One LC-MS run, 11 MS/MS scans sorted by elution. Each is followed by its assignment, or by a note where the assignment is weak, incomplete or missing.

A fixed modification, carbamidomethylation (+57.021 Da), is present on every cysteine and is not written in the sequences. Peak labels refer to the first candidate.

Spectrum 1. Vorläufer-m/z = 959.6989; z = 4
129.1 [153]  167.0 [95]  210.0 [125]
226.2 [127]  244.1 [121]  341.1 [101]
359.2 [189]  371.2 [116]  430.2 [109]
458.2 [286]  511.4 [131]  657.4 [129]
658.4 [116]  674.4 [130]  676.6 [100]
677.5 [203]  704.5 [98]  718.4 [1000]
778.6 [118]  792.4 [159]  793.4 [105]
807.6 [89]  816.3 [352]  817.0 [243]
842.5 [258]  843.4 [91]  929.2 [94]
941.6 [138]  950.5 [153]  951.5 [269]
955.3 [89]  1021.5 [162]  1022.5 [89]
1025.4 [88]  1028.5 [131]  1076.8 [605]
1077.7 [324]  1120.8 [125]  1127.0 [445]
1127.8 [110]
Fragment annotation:
- y6+, 674.4
- y9+ +PHL, 1021.5
- y9++, 511.4
- y17++, 929.2
- y20++ +PPT, 1076.8
- y20+++, 718.4
- y31+++, 1127.0
- b2+ +DK, 244.1
- b3+ +D, 359.2
- b4+ +V, 458.2
- b15++, 842.5
- y1-H2O+, 129.1
- y6-NH3+, 657.4
- b2-H2O+, 226.2
- b3-H2O+, 341.1
- a4+, 430.2
- parent-H2O++++, 955.3
- y9+ isotope, 1022.5
Candidates, best first: {"DKDVPMVDSHEATEEPPTTSTNTPSFPHLAQEQAK with an M+1 precursor": "65%", "DKDVPMVDSHEATEEPPTTSTN(+0.98)TPSFPHLAQEQAK": "25%"}
Precursor neutral mass: 3834.766 Da (M+1 peak)

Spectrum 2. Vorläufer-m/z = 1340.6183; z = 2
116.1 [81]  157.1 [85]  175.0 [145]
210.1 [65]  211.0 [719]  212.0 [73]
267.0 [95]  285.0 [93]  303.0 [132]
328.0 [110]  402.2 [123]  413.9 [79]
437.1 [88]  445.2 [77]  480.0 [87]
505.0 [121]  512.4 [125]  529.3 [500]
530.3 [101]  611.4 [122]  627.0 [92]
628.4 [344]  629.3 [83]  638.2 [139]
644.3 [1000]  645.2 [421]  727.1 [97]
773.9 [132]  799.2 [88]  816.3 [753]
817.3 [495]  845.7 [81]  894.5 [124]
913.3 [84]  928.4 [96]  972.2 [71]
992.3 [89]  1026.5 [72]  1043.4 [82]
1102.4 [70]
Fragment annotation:
- y1+ +R, 175.0
- y2+ +Q, 303.0
- y3+ +V, 402.2
- y5+ +PE, 628.4
- y6+ +V, 727.1
- b3+ +RKE, 413.9
- b4+ +D, 529.3
- b5+ +D, 644.3
- b7+ +GD, 816.3
- b9+ +GV, 972.2
- b10+ +A, 1043.4
- y1-H2O+, 157.1
- y9-NH3+, 1102.4
- b2-H2O+, 267.0
- b5-NH3+, 627.0
- b7-NH3+, 799.2
- b10-NH3+, 1026.5
- b2+ or y2-H2O+, 285.0
- b4+ isotope, 530.3
- y5+ isotope, 629.3
- b5+ isotope, 645.2
- b7+ isotope, 817.3
Candidates, best first: {"RKEDDGDGVAWDSEQYTVPEVQR with an M+1 precursor": "99%"}
Modifications: none; Theoretical neutral mass: 2678.2209 Da; Precursor neutral mass: 2679.222 Da (M+1 peak); Order taken from the database: R1-E3, G6-D7, G8-V9, W11-T17, P19-E20

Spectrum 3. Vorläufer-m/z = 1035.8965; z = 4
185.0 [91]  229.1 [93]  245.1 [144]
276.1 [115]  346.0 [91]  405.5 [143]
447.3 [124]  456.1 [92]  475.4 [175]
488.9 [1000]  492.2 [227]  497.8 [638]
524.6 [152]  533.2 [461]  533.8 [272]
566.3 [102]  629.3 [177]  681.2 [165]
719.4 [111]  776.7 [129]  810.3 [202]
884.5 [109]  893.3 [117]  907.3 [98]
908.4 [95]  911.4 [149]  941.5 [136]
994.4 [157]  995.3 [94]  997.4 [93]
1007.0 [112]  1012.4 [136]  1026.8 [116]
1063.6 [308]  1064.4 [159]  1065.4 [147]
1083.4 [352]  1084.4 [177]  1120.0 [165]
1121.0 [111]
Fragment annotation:
- y2+ +TR, 276.1
- y4+ +SE, 492.2
- y5+ +H, 629.3
- y7+ +FM, 907.3
- y16++, 941.5
- y18++ +DE, 1063.6
- y19++ +L, 1120.0
- b5+, 566.3
- b6+ +D, 681.2
- b7+ +E, 810.3
- b8+ +T, 911.4
- b8++, 456.1
- b9+ +T, 1012.4
- b10+ +A, 1083.4
- b9-H2O+, 994.4
- b9-H2O++, 497.8
- b10-H2O++, 533.2
- b8-H2O+ or b16++, 893.3
- b9-H2O+ isotope, 995.3
- b10+ isotope, 1084.4
Candidates, best first: {"HENANDETTAVEDEDDDLDEDDVNADDDDFMHSETR with an M+2 precursor": "99%"}
Modifications: none; Theoretical neutral mass: 4137.5534 Da; Precursor neutral mass: 4139.557 Da (M+2 peak); Order taken from the database: H1-N5, V11-D17, D19-E20, D21-D29, F30-M31, S33-E34, T35-R36

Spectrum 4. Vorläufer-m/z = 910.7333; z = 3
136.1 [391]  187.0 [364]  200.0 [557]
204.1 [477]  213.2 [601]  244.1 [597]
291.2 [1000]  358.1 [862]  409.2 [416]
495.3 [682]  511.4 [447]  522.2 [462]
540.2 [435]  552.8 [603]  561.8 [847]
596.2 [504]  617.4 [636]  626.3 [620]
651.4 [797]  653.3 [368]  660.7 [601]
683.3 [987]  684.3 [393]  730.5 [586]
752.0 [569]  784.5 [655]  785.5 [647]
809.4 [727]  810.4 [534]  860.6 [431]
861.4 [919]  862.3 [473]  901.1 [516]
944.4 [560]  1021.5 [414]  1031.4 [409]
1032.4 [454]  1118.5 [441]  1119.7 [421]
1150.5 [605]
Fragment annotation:
- y2+ +GK, 204.1
- y3+ +S, 291.2
- y5+ +GF, 495.3
- y6+ +T, 596.2
- y7+ +S, 683.3
- y9+ +NF, 944.4
- y10+ +S, 1031.4
- y11+ +S, 1118.5
- y13++ +AD, 653.3
- b4+, 409.2
- b5+ +I, 522.2
- b6+ +E, 651.4
- b8+ +TG, 809.4
- b10+ +PD, 1021.5
- b10++, 511.4
- b11++ +T, 561.8
- b12++ +E, 626.3
- a3+, 244.1
- y7+ isotope, 684.3
Candidates, best first: {"N(+0.98)GVHIETGPDTESSADSSNFSTGFSGK with an M+1 precursor": "90%"}
Modifications: deamidation on N1; Theoretical neutral mass: 2728.1736 Da; Precursor neutral mass: 2729.178 Da (M+1 peak); Order taken from the database: N1-H4, T7-G8, P9-D10, A15-D16, N19-F20, G23-F24, G26-K27

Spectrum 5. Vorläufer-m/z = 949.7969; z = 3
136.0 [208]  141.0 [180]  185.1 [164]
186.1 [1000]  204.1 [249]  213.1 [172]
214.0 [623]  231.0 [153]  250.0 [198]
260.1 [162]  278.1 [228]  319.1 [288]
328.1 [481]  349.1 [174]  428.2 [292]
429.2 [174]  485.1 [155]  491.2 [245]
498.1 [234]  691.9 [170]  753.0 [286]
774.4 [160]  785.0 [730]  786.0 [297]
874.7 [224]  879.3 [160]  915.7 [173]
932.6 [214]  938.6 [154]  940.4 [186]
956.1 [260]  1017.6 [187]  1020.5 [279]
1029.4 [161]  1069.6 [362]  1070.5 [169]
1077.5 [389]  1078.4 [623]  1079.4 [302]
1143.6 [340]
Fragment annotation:
- y2+ +GK, 204.1
- y3+ +N(+0.98), 319.1
- y7+, 774.4
- y11+, 1143.6
- y16++, 874.7
- y17++ +Y, 956.1
- y18++ +E, 1020.5
- b2+ +NV, 214.0
- b3+ +N, 328.1
- b4+ +Y, 491.2
- y9-H2O+, 940.4
- a2+ or y2-H2O+, 186.1
- immonium Y, 136.0
Candidates, best first: {"NVNYAFVEYHQSHDANIALQTLN(+0.98)GK": "90%"}
Modifications: deamidation on N23; Theoretical neutral mass: 2846.3624 Da; Precursor neutral mass: 2846.369 Da; Order taken from the database: N1-V2, A5-V7, H10-D14, A15-A18, L19-L22, G24-K25

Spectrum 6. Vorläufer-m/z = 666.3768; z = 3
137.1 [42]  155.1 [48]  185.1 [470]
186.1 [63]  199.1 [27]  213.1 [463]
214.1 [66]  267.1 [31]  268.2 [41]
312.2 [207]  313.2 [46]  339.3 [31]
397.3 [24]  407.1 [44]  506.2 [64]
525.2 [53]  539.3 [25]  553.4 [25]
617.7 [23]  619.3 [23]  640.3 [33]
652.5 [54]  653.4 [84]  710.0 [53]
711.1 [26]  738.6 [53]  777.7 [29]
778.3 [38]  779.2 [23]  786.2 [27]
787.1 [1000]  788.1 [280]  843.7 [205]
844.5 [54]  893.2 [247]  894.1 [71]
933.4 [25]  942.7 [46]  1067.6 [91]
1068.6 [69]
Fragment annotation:
- y1+ +K(+8.01), 155.1
- y2+ +I, 268.2
- y3+ +A, 339.3
- y5+ +AE, 539.3
- y6+ +T, 640.3
- y10+, 1067.6
- y12++ +HV, 652.5
- y13++ +D, 710.0
- y14++ +G, 738.6
- y15++ +P, 787.1
- y16++ +L, 843.7
- y17++ +V, 893.2
- y18++ +V, 942.7
- b2+ +IV, 213.1
- b3+ +V, 312.2
- y1-H2O+, 137.1
- y18-H2O++, 933.4
- a2+, 185.1
- y10+ isotope, 1068.6
Candidates, best first: {"IVVLPGDHVGQEITAEAIK(+8.01)": "99%"}
Modifications: a heavy SILAC label on K19; Theoretical neutral mass: 1996.1084 Da; Precursor neutral mass: 1996.109 Da; Order taken from the database: H8-V9, G10-I13, A15-E16

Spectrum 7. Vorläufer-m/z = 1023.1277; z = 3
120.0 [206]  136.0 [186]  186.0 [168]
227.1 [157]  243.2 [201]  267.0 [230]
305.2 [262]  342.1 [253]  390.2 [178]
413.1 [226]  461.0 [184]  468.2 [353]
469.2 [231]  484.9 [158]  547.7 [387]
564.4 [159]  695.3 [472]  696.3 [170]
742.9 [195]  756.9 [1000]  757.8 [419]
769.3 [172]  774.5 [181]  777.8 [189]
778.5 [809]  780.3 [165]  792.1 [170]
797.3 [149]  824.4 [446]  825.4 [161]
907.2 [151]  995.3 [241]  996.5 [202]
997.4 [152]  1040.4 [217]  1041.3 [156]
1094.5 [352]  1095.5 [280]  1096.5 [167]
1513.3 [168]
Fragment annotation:
- y3+ +SAK, 305.2
- y4+ +Y, 468.2
- y9+, 1040.4
- y13++, 756.9
- y14++ +A, 792.1
- b2+ +HE, 267.0
- b6+, 695.3
- b7+ +E, 824.4
- b7++, 413.1
- b9+ +GN, 995.3
- b10+ +V, 1094.5
- b10++, 547.7
- b14++, 777.8
- b14-NH3++ or b14-H2O++, 769.3
- immonium F, 120.0
- immonium Y, 136.0
- b6+ isotope, 696.3
- b7+ isotope, 825.4
- y9+ isotope, 1041.3
- b10+ isotope, 1095.5
Candidates, best first: {"HEDSLLEGNVFQNAPEDMDENTIYSAK with an M+1 precursor": "85%"}
Modifications: none; Theoretical neutral mass: 3065.3560 Da; Precursor neutral mass: 3066.361 Da (M+1 peak); Order taken from the database: H1-E2, D3-L6, G8-N9, F11-N13, P15-M18, D19-I23, S25-K27

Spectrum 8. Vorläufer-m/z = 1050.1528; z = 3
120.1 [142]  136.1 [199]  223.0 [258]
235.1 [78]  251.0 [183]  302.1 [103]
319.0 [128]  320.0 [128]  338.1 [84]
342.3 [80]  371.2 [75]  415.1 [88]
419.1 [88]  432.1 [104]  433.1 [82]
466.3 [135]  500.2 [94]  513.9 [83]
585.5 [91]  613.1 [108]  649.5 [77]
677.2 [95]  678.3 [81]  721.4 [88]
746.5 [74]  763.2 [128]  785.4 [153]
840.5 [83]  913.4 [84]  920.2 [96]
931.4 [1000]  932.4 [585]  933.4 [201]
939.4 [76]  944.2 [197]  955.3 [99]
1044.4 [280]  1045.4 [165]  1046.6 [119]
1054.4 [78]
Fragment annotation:
- y3+ +GDK, 319.0
- y4+ +I, 432.1
- y9+, 931.4
- y9++, 466.3
- y10+ +L, 1044.4
- b2+ +SY, 251.0
- b3+ +S, 338.1
- b17++, 920.2
- y3-NH3+, 302.1
- y4-NH3+, 415.1
- y9-H2O+, 913.4
- b3-H2O+, 320.0
- b4-H2O+, 419.1
- a2+, 223.0
- b7+ or y7+, 763.2
- immonium F, 120.1
- immonium Y, 136.1
- y9+ isotope, 932.4
- y10+ isotope, 1045.4
Candidates, best first: {"SYSVDPNSGHAIYVFDSTYLPASDEIGDK with an M+1 precursor": "85%"}
Modifications: none; Theoretical neutral mass: 3146.4357 Da; Precursor neutral mass: 3147.437 Da (M+1 peak); Order taken from the database: S1-Y2, V4-S17, T18-Y19, P21-E25, G27-K29

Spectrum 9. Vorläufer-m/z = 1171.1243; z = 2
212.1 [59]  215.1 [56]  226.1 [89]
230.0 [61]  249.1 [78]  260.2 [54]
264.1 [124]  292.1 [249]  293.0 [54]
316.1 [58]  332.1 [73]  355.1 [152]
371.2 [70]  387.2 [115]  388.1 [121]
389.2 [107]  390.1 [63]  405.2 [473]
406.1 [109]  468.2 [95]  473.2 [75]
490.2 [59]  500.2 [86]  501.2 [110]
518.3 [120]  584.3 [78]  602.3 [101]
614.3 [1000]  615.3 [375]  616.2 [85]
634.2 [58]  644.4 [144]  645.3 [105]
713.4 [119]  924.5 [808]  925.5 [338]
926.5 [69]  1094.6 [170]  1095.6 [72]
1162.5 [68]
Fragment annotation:
- y2+ +LK, 260.2
- y5+ +PQE, 614.3
- y6+ +V, 713.4
- y8+ +PN, 924.5
- y10+ +GL, 1094.6
- b2+ +QY, 292.1
- b3+ +L, 405.2
- b4+ +I, 518.3
- y3-H2O+, 371.2
- b3-H2O+, 387.2
- b3-NH3+, 388.1
- b4-NH3+, 501.2
- b5-NH3+, 602.3
- a2+, 264.1
- a4+, 490.2
- b4-H2O+ or y4-NH3+, 500.2
- b3+ isotope, 406.1
- y5+ isotope, 615.3
- y8+ isotope, 925.5
- y10+ isotope, 1095.6
Candidates, best first: {"QYLITQN(+0.98)GSIQGLPNVPQELK": "75%"}
Precursor neutral mass: 2340.234 Da

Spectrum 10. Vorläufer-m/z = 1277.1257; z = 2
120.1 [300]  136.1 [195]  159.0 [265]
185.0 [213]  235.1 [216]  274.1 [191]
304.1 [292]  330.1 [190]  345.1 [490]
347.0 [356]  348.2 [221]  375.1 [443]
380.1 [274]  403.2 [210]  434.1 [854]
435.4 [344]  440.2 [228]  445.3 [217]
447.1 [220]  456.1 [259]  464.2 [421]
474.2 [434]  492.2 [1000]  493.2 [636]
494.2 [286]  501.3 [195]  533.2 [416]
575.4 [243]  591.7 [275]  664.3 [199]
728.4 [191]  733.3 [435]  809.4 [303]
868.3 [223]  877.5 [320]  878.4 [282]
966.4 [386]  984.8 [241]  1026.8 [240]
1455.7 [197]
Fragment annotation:
- y3+ +SLK, 347.0
- y4+ +S, 434.1
- y5+ +V, 533.2
- y7+ +SL, 733.3
- y9+ +GS, 877.5
- y14+, 1455.7
- y14++, 728.4
- b2+ +FS, 235.1
- b5+ +SAV, 492.2
- y3-NH3+, 330.1
- b3-H2O+, 304.1
- b4-H2O+, 375.1
- b5-H2O+, 474.2
- b9-H2O+, 966.4
- a5+, 464.2
- immonium Y, 136.1
Candidates, best first: {"FSSAVITDYIYGNEDGSSLVSSLK with an M+1 precursor": "90%"}
Modifications: none; Theoretical neutral mass: 2551.2330 Da; Precursor neutral mass: 2552.237 Da (M+1 peak); Order taken from the database: F1-S2, S3-V5, I6-I10, Y11-D15, G16-S17, S18-L19, S22-K24

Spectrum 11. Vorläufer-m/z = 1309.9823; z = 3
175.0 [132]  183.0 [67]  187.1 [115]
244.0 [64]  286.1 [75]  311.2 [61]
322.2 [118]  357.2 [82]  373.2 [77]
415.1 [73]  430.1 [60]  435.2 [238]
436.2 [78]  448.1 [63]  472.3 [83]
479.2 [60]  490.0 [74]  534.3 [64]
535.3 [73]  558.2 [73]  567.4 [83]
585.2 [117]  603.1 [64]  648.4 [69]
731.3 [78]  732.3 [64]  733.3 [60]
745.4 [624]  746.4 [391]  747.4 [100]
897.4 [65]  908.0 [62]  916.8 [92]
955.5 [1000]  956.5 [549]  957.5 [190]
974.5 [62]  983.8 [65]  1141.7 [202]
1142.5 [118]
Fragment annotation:
- y1+ +R, 175.0
- y2+ +F, 322.2
- y3+ +L, 435.2
- y4+ +V, 534.3
- y5+ +N, 648.4
- y6+ +P, 745.4
- y6++, 373.2
- y8+ +PL, 955.5
- y10+ +GE, 1141.7
- y16++, 916.8
- b2+ +GE, 187.1
- b5+ +STD, 490.0
- b7+ +LQ, 731.3
- b4-H2O+, 357.2
- b5-H2O+, 472.3
- b6-H2O+, 585.2
- y3+ isotope, 436.2
- y6+ isotope, 746.4
- y8+ isotope, 956.5
- y10+ isotope, 1142.5
Candidates, best first: {"GESTDLQDVAGLQHVISMTIQGDFQDGEPLPNVLFR with an M+1 precursor": "90%"}
Modifications: none; Theoretical neutral mass: 3925.9156 Da; Precursor neutral mass: 3926.925 Da (M+1 peak); Order taken from the database: G1-E2, S3-D5, L6-Q7, D8-I20, Q21-D26, G27-E28, P29-L30

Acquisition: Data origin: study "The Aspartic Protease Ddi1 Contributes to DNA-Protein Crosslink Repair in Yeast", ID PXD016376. Taxonomy: Saccharomyces cerevisiae. Sample details: material: chromatin fraction. Digestion of the proteins employed trypsin. Acquisition details: instrument Orbitrap Fusion, fragmentation HCD. Low-resolution MS/MS; allow 0.5 m/z on fragment masses.